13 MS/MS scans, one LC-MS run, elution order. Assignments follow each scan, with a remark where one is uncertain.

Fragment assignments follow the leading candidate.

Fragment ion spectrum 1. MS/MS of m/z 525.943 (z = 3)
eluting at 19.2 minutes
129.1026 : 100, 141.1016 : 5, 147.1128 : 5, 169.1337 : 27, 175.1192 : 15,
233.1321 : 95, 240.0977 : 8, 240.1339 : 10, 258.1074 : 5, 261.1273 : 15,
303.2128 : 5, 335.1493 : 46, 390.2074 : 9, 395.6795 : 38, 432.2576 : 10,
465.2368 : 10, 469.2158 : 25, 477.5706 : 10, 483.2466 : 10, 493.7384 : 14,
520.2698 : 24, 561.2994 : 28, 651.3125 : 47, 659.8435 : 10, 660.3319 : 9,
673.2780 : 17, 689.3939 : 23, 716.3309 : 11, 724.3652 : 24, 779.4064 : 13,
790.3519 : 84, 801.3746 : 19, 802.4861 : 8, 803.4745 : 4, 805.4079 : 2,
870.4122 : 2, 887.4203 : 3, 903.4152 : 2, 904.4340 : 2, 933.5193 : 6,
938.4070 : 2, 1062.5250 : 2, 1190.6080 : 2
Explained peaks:
129.1026	y1-H2O
561.2994	y4
724.3652	y11²⁺
520.2698	p-NH3³⁺
689.3939	y5
432.2576	y3
483.2466	y11³⁺
240.1339	b2-H2O
659.8435	y10²⁺
802.4861	y6
933.5193	y7
147.1128	y1
303.2128	y2
Possible sequences: {"KEQEQMLKEERK": "very high, 99%"}
Formula: C65H114N20O23S | Cleavages seen: 9 of 11 | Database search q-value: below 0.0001 | From protein: Chromatin remodeling regulator CECR2 (Cecr2, E9Q2Z1) | Position in protein: 347-358 | Measured neutral mass: 1574.807 Da

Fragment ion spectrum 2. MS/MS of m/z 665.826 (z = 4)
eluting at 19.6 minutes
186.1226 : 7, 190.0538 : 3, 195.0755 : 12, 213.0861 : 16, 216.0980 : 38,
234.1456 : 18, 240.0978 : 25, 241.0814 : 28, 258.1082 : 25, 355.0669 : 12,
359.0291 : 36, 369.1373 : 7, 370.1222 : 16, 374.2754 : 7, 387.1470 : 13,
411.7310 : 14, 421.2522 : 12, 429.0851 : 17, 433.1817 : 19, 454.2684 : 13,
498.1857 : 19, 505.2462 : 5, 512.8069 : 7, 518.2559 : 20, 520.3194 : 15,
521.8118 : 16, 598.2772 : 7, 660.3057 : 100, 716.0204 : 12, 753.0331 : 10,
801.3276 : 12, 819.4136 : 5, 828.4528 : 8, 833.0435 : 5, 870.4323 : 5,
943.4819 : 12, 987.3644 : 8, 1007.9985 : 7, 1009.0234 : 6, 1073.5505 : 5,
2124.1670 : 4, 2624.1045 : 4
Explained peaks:
241.0814	b2-NH3
258.1082	b2
240.0978	b2-H2O
498.1857	b4-NH3
521.8118	y9²⁺
370.1222	b3-NH3
387.1470	b3
943.4819	y16²⁺
716.0204	y18³⁺
801.3276	b13-NH3²⁺
828.4528	y14²⁺
987.3644	b8-H2O
369.1373	b3-H2O
374.2754	y3
512.8069	y9-H2O²⁺
1007.9985	y17²⁺
1073.5505	y18²⁺
Possible sequences: {"QEEQMETEQQNKDEGKKPEVKK": "high, 90%"}
Formula: C109H182N32O43S | Cleavages seen: 8 of 21 | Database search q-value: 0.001 | From protein: PC4 and SFRS1-interacting protein (Psip1, Q99JF8) | Position in protein: 316-337 | Measured neutral mass: 2659.275 Da

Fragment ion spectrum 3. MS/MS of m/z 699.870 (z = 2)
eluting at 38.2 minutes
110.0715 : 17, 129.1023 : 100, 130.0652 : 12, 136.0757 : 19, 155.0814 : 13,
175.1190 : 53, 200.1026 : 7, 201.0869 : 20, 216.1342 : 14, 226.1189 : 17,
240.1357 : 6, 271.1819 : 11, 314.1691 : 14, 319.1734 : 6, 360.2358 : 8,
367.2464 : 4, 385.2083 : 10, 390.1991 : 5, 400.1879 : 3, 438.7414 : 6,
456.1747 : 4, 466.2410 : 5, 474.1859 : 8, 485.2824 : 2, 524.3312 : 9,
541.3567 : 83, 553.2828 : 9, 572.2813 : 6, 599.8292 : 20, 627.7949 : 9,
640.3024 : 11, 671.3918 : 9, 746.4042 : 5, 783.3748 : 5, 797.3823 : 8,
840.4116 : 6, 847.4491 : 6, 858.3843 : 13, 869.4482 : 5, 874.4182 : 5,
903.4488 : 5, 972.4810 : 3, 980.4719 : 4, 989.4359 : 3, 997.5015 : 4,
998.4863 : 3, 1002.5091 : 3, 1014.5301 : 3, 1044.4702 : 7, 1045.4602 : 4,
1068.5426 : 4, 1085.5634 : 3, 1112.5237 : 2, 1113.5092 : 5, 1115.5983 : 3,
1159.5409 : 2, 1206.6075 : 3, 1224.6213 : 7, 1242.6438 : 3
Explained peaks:
541.3567	y4
175.1190	y1
201.0869	b2
599.8292	y10²⁺
314.1691	b3
858.3843	b8
385.2083	b4
524.3312	y4-NH3
474.1859	internal QETD
1224.6213	b11
869.4482	y7-NH3
997.5015	y8-NH3
367.2464	internal PLR
1068.5426	y9-NH3
1085.5634	y9
1014.5301	y8
1206.6075	b11-H2O
Possible sequences: {"AELAQETDPLRR": "high, 90%"}
Formula: C58H99N19O21 | Cleavages seen: 5 of 11 | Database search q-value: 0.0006 | From protein: DNA polymerase delta catalytic subunit (Pold1, P52431) | Position in protein: 670-681 | Measured neutral mass: 1397.725 Da

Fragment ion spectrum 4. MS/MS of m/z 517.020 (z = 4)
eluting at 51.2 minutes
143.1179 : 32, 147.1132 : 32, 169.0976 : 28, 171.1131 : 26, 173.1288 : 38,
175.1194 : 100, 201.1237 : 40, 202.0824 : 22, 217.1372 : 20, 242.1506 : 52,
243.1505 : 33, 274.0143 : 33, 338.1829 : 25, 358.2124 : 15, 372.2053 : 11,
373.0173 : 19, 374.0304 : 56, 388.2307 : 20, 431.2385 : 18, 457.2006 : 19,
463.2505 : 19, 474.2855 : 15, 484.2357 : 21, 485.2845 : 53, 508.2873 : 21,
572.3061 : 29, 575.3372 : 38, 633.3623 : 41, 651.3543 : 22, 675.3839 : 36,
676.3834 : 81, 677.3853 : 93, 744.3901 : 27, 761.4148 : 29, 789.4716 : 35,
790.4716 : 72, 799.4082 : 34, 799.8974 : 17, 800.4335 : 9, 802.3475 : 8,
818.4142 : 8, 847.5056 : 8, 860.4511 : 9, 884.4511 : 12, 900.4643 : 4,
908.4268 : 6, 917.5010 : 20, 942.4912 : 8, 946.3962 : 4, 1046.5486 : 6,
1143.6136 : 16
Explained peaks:
633.3623	y6
147.1132	y1
572.3061	y11²⁺
761.4148	y7
744.3901	y7-NH3
202.0824	b2
917.5010	y9
463.2505	y4
457.2006	b5
1143.6136	y11
372.2053	y7-H2O²⁺
1046.5486	y10
900.4643	y9-NH3
Possible sequences: {"NSSPAVPAPTPEGVQAVNTTK": "high, 90%"}
Formula: C88H145N25O32 | Cleavages seen: 9 of 20 | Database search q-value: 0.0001 | From protein: Treacle protein (Tcof1, O08784) | Position in protein: 851-871 | Measured neutral mass: 2064.051 Da

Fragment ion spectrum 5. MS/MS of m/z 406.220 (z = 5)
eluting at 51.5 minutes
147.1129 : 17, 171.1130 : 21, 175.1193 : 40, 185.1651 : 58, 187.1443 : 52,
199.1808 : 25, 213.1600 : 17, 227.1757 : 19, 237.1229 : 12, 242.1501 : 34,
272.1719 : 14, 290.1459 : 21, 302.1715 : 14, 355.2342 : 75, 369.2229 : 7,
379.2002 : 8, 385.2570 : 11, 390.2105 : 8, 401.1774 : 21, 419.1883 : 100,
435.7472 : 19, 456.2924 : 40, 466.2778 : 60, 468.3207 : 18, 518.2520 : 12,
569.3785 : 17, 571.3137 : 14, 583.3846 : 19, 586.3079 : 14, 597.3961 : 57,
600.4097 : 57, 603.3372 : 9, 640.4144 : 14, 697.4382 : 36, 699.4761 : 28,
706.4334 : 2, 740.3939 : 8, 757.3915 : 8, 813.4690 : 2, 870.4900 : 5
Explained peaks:
466.2778	y4
175.1193	y1
435.7472	y8²⁺
302.1715	y5²⁺
272.1719	y2
586.3079	y5-NH3
603.3372	y5
369.2229	y3
870.4900	y8
813.4690	y7
Possible sequences: {"LASQGDSIGSQLGPIHPPPR": "high, 90%"}
Formula: C88H143N27O28 | Cleavages seen: 7 of 19 | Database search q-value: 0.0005 | From protein: Far upstream element-binding protein 2 (Khsrp, Q3U0V1) | Position in protein: 124-143 | Measured neutral mass: 2026.064 Da

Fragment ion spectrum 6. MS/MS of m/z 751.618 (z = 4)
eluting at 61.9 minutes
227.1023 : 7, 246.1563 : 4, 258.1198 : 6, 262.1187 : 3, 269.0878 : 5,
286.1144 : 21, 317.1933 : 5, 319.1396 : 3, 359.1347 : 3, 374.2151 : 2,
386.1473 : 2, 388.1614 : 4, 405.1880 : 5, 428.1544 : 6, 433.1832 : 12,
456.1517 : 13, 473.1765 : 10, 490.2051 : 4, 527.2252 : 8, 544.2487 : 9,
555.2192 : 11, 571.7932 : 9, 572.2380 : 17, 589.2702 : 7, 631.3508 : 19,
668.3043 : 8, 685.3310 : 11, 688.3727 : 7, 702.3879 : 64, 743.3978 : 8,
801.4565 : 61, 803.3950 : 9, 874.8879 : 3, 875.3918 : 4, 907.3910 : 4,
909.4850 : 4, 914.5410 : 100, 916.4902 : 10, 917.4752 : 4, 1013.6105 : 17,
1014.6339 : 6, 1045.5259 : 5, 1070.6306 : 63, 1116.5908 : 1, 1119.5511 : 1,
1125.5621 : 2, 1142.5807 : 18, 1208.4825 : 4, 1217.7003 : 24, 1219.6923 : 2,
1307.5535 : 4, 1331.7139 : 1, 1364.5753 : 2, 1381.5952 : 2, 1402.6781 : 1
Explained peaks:
1142.5807	y10
916.4902	y8
803.3950	y7
571.7932	y10²⁺
688.3727	y6
1045.5259	y9
1208.4825	b11
1307.5535	b12
875.3918	b17²⁺ M+1
246.1563	y2
907.3910	b8
874.8879	b17²⁺
1364.5753	b13
374.2151	y3
1125.5621	y10-NH3
Possible sequences: {"SYVHSDAFADDVGKGQAIPELDSNLQAR": "high, 90%"}
Formula: C129H199N37O46 | Cleavages seen: 12 of 27 | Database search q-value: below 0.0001 | Measured neutral mass: 3002.443 Da

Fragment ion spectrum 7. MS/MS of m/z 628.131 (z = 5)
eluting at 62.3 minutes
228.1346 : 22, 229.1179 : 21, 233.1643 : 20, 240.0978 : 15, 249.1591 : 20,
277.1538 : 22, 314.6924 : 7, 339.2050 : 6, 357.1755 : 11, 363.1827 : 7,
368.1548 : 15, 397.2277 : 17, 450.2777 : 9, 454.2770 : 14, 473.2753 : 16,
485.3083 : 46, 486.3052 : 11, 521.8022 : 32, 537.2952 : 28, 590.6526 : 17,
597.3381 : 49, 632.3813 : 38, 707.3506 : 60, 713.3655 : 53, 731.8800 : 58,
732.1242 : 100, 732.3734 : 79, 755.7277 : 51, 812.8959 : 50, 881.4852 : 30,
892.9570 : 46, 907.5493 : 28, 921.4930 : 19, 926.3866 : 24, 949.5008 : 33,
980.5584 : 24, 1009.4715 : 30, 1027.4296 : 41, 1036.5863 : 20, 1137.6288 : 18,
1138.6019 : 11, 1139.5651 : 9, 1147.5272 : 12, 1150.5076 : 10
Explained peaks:
485.3083	y4
632.3813	y5
907.5493	y7
1036.5863	y8
1137.6288	y9
454.2770	y7²⁺
450.2777	b5-H2O
Possible sequences: {"VLGTPTREQIREMNPNYTEFKFPQIK": "low, 60%", "other": "low, 40%"}
Measured neutral mass: 3135.619 Da

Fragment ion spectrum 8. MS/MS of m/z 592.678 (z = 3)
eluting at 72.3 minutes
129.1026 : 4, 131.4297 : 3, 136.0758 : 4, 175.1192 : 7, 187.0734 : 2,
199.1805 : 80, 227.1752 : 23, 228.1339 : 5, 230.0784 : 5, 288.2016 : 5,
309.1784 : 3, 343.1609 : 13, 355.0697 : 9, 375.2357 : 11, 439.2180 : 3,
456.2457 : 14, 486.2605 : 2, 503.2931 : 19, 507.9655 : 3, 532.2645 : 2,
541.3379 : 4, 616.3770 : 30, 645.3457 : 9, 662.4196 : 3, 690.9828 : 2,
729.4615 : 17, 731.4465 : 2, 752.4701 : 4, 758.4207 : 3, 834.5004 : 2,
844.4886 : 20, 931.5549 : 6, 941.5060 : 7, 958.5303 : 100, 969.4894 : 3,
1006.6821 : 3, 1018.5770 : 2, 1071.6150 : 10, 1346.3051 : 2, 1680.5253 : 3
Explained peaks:
645.3457	b5
931.5549	y9
129.1026	y1-H2O
758.4207	b6
662.4196	y6
532.2645	b4
1018.5770	y10
834.5004	y8
Possible sequences: {"FNRNIISPTALFLAAK": "high, 90%"}
Formula: C83H134N22O21 | Cleavages seen: 6 of 15 | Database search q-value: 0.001 | From protein: Cyclin-T2 (Ccnt2, Q7TQK0) | Position in protein: 77-92 | Measured neutral mass: 1775.012 Da
Likely also present: IINDLLQSLR/2 at m/z 592.85, with y1 175.1192, b2 227.1752, y2 288.2016, y3 375.2357, b4 456.2457, y4 503.2931, y5 616.3770, y6 729.4615, y7 844.4886, y8 958.5303, y9 1071.6150

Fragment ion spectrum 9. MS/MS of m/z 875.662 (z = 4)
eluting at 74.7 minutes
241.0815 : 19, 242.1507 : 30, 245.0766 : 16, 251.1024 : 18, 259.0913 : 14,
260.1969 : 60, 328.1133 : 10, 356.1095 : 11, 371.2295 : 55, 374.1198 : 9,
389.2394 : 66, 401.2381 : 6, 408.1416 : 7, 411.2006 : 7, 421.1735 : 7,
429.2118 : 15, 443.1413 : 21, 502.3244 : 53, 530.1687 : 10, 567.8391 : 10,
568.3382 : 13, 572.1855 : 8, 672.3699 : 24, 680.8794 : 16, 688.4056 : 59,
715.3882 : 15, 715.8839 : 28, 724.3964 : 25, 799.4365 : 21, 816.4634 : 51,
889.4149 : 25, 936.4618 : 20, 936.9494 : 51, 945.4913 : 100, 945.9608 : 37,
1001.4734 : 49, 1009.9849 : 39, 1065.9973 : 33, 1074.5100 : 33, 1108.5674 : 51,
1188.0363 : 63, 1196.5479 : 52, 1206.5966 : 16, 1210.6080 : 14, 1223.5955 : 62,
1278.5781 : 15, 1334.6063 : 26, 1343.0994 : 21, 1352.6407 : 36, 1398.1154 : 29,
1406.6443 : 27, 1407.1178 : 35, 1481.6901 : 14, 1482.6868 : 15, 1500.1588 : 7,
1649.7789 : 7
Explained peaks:
389.2394	y3
1188.0363	b21-NH3²⁺
1223.5955	y9
260.1969	y2
688.4056	y5
371.2295	y3-H2O
502.3244	y4
1196.5479	b21²⁺
936.9494	b17-NH3²⁺
816.4634	y6
1108.5674	y8
1001.4734	b18-NH3²⁺
1009.9849	b18²⁺
1352.6407	y10
1065.9973	b19-NH3²⁺
1074.5100	b19²⁺
242.1507	b2
1398.1154	b24-NH3²⁺
715.8839	b13-NH3²⁺
724.3964	b13²⁺
672.3699	b12-NH3²⁺
799.4365	y6-NH3
443.1413	internal PDDD
936.4618	b17-H2O²⁺
241.0815	internal EE-H2O
680.8794	b12²⁺
245.0766	internal DE
715.3882	b13-H2O²⁺
1482.6868	y11 M+1
429.2118	internal WLE
259.0913	internal EE
1481.6901	y11
356.1095	internal DEE-H2O
328.1133	internal PDD
374.1198	internal DEE
572.1855	internal PDDDE
421.1735	internal YEQ
408.1416	internal EDY
411.2006	internal WLE-H2O
Possible sequences: {"QLPVAHRPSVFQSPDDDEEEDYEQWLEIK": "high, 90%"}
Formula: C155H227N39O54 | Cleavages seen: 12 of 28 | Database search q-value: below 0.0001 | From protein: SURP and G-patch domain-containing protein 1 (Sugp1, Q8CH02) | Position in protein: 147-175 | Measured neutral mass: 3498.619 Da

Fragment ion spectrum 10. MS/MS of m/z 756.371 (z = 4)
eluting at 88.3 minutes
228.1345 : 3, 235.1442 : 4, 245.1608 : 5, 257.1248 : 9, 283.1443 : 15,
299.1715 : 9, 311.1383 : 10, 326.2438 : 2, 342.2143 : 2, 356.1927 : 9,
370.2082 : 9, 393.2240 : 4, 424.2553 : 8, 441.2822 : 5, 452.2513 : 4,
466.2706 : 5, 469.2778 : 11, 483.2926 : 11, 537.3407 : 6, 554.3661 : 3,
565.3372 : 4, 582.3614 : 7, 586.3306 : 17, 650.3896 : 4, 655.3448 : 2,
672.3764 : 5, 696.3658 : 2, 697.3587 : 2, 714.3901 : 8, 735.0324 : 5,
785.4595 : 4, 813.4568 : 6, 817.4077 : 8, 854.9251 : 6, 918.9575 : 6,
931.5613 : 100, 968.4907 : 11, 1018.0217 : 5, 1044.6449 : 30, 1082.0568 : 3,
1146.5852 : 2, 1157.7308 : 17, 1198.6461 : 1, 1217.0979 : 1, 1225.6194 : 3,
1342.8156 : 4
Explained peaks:
283.1443	y5²⁺
968.4907	y17²⁺
311.1383	b2
817.4077	y22³⁺
918.9575	y16²⁺
854.9251	y15²⁺
1018.0217	y18²⁺
393.2240	y3
1082.0568	y19²⁺
1225.6194	y22²⁺
1146.5852	y20²⁺
1217.0979	y22-NH3²⁺
Possible sequences: {"YFYVSAEQVVQGMKEAQERLTGDAFR": "high, 90%"}
Formula: C134H204N36O42S | Cleavages seen: 10 of 25 | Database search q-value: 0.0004 | From protein: Thioredoxin domain-containing protein 12 (Txndc12, Q9CQU0) | Position in protein: 137-162 | Measured neutral mass: 3021.455 Da
Likely also present: VAGQLLPLAYNLLK/2 at m/z 756.96, with b3 228.1345, b4 356.1927, b5 469.2778, b6 582.3614, y5 650.3896, y8 931.5613, y9 1044.6449, y10 1157.7308, y12 1342.8156

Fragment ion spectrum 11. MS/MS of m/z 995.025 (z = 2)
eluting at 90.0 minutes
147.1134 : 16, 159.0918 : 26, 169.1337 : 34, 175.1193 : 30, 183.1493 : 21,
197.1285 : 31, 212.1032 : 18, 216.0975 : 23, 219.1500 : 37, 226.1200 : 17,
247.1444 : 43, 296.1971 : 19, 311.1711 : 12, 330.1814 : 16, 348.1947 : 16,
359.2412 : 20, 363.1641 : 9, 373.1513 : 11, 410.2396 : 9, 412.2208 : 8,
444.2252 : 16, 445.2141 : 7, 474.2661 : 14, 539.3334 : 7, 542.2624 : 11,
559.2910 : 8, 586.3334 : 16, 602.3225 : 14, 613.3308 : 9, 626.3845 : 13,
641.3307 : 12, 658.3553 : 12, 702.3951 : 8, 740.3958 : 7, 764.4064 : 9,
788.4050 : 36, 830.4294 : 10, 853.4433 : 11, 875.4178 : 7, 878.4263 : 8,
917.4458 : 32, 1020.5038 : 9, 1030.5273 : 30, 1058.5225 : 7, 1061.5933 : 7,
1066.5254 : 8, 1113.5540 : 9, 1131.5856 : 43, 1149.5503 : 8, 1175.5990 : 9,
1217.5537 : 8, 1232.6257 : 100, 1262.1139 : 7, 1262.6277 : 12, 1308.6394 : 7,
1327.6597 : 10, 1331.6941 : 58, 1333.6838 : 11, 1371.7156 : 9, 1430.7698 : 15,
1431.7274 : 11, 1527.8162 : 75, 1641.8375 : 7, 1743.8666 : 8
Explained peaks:
1232.6257	y10
1527.8162	y13
1331.6941	y11
1131.5856	y9
247.1444	b2
219.1500	a2
788.4050	y6
169.1337	internal PV-CO
917.4458	y7
197.1285	internal PV
1030.5273	y8
175.1193	y1
159.0918	immonium W
216.0975	internal TN
359.2412	y3
296.1971	internal PVV
212.1032	internal NP
330.1814	b3-H2O
348.1947	b3
444.2252	b4-H2O
1430.7698	y12
602.3225	y5
474.2661	y4
658.3553	b6
641.3307	b6-NH3
311.1711	internal NPV
542.2624	b5-NH3
1113.5540	y9-H2O
764.4064	y13²⁺
410.2396	internal NPVV
363.1641	internal FTN
559.2910	b5
412.2208	internal TNPV
740.3958	b7-NH3
445.2141	b4-NH3
1641.8375	y14
Possible sequences: {"VFTNPVVTTLEWQDALR": "very high, 99%"}
Formula: C91H141N23O27 | Cleavages seen: 14 of 16 | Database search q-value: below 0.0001 | From protein: Tastin (Troap, B7ZNG4) | Position in protein: 638-654 | Measured neutral mass: 1988.035 Da

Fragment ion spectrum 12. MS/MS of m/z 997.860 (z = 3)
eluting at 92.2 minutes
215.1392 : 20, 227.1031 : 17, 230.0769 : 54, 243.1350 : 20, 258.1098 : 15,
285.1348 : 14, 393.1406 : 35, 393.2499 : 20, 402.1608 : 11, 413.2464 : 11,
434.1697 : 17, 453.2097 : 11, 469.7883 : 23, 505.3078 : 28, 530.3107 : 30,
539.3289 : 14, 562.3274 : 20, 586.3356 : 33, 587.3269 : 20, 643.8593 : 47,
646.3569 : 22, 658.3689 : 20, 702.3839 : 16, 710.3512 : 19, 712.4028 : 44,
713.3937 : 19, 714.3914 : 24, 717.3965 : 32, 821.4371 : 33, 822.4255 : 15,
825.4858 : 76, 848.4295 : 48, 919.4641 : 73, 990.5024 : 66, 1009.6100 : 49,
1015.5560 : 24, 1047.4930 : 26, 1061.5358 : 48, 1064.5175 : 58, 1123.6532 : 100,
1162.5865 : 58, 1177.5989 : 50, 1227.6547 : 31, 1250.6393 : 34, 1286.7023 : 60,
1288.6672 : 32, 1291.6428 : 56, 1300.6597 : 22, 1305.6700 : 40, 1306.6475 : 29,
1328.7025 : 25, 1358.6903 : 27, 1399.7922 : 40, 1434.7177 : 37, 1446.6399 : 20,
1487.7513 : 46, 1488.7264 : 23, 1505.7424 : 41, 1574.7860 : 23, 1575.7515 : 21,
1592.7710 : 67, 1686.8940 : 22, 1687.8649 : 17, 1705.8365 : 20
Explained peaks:
1123.6532	b10
825.4858	b7
1592.7710	y13
1286.7023	b11
1064.5175	y8
1291.6428	b22-NH3²⁺
1177.5989	y9
1009.6100	b9
643.8593	b11²⁺
1487.7513	y12-H2O
712.4028	b6
1505.7424	y12
1305.6700	y10
1399.7922	b12
1434.7177	y11
821.4371	y6
530.3107	y4
505.3078	b9²⁺
1047.4930	y8-NH3
469.7883	b8²⁺
1488.7264	y12-NH3
1574.7860	y13-H2O
1686.8940	b15
1575.7515	y13-NH3
1705.8365	y14
562.3274	b10²⁺
393.2499	y3
658.3689	y5
1687.8649	y14-H2O
258.1098	internal EQ
285.1348	internal HF
413.2464	b7²⁺
Possible sequences: {"ERVVLDILANYLSAEQLQDYQHFVK": "very high, 99%"}
Formula: C136H211N35O41 | Cleavages seen: 16 of 24 | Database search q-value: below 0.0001 | From protein: Protein Shroom3 (Shroom3, Q9QXN0) | Position in protein: 1892-1916 | Measured neutral mass: 2990.558 Da

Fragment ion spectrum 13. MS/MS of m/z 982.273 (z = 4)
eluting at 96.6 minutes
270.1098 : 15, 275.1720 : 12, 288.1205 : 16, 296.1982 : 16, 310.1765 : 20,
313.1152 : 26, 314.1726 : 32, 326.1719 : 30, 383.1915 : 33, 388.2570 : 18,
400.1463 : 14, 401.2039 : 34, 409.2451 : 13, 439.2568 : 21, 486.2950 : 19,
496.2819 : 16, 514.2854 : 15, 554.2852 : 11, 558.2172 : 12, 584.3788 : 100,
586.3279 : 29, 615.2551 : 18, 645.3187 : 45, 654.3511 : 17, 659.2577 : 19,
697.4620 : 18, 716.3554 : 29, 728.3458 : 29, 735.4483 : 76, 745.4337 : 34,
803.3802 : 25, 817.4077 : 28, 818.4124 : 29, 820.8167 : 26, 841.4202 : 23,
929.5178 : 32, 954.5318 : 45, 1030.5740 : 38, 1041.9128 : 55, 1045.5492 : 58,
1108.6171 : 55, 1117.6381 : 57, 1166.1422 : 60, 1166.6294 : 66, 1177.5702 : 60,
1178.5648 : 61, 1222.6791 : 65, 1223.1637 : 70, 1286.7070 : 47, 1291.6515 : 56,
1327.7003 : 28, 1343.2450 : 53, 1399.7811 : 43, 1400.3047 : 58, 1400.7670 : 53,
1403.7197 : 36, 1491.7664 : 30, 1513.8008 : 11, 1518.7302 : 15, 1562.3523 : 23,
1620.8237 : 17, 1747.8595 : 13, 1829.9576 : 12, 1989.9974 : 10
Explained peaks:
584.3788	y5
1222.6791	y22²⁺
1166.1422	y21²⁺
1291.6515	b24²⁺
1108.6171	y20²⁺
1041.9128	y28³⁺
1343.2450	y24²⁺
1286.7070	y23²⁺
1399.7811	y25²⁺
1030.5740	y18²⁺
401.2039	b4
383.1915	b4-H2O
314.1726	b3
326.1719	internal PEV
803.3802	b8
1562.3523	y28²⁺
439.2568	internal PEVL
486.2950	a5
388.2570	y3
697.4620	y6
496.2819	b5-H2O
288.1205	internal AES
270.1098	internal AES-H2O
514.2854	b5
275.1720	y2
Possible sequences: {"LAESLSSDPEVLLQIDGVTEDKLEKYGAEVIPVLQK": "high, 90%"}
Formula: C175H289N41O60 | Cleavages seen: 16 of 35 | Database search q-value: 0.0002 | From protein: RecQ-like DNA helicase BLM (Blm, O88700) | Position in protein: 1254-1289 | Measured neutral mass: 3925.063 Da

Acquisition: Source organism: Mus musculus. The sample was digested using trypsin. The mass spectrometer used was Q Exactive HF-X, with HCD as the fragmentation method.